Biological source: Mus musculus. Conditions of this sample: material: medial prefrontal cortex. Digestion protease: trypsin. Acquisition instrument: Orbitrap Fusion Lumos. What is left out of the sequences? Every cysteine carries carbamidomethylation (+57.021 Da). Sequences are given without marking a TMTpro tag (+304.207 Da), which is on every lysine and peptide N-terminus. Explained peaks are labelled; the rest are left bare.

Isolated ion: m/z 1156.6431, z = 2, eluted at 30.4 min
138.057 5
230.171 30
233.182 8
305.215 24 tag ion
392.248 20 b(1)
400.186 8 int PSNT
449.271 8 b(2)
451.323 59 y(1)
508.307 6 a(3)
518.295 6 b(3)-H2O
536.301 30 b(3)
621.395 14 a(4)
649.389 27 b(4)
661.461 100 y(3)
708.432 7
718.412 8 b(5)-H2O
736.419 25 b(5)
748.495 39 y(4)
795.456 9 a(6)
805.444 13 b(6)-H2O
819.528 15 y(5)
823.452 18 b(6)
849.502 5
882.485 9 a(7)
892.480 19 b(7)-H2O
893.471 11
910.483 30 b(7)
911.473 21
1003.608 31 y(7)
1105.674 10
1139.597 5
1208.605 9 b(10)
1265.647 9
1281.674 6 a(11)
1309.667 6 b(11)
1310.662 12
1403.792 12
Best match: SGSLSSSPSNTPSASPLK
Estimated confidence: 0.99
Modifications: only the fixed ones; Precursor mass error: +8.6 ppm; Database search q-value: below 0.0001; Organism: Mus musculus; Neutral mass: 2311.272 Da; Order not shown by the fragments: P8-N10, P12-S13, P16-L17